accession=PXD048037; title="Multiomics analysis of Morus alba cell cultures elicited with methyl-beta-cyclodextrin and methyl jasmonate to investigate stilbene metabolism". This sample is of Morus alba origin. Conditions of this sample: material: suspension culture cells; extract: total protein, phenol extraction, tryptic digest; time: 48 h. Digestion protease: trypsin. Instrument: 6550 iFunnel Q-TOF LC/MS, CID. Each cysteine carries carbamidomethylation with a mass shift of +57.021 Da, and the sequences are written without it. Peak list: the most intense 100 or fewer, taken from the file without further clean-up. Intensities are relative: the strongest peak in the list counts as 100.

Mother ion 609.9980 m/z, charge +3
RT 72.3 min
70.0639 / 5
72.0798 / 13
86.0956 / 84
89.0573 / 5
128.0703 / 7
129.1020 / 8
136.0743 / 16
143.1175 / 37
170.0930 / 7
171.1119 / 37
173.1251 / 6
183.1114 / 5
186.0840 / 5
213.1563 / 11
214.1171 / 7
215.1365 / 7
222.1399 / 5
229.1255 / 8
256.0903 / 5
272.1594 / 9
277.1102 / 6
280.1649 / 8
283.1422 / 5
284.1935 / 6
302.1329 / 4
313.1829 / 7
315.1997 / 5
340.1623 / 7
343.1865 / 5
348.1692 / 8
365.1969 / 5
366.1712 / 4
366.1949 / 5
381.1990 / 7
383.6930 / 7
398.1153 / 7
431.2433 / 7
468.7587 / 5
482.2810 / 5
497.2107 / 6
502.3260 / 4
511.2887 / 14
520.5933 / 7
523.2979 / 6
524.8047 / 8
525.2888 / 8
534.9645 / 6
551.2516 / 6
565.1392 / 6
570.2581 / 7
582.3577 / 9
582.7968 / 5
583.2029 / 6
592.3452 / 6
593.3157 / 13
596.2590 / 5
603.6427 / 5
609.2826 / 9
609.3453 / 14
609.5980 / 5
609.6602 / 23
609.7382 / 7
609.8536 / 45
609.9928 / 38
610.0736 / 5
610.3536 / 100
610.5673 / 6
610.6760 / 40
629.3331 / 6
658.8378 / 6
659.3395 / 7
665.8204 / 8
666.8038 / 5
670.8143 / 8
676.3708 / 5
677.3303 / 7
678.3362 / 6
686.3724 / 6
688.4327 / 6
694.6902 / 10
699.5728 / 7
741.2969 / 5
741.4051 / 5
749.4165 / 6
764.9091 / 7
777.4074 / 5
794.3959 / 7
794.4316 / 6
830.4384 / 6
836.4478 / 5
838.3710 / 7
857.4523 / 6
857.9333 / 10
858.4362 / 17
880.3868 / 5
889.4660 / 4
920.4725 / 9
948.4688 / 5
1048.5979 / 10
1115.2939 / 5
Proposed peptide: GLLDIHMPAYVDSIRK (likely, 80%)
Observed mass: 1826.972 Da
Ion assignments:
mz,ion
86.10,imm(L/I)
143.12,a2
171.11,b2
136.07,imm(Y)
72.08,imm(V)
1048.60,y9
129.10,y1-H2O
659.34,y11^2+ 13C
284.19,b3
658.84,y11^2+
70.06,imm(P)
302.13,internal VDS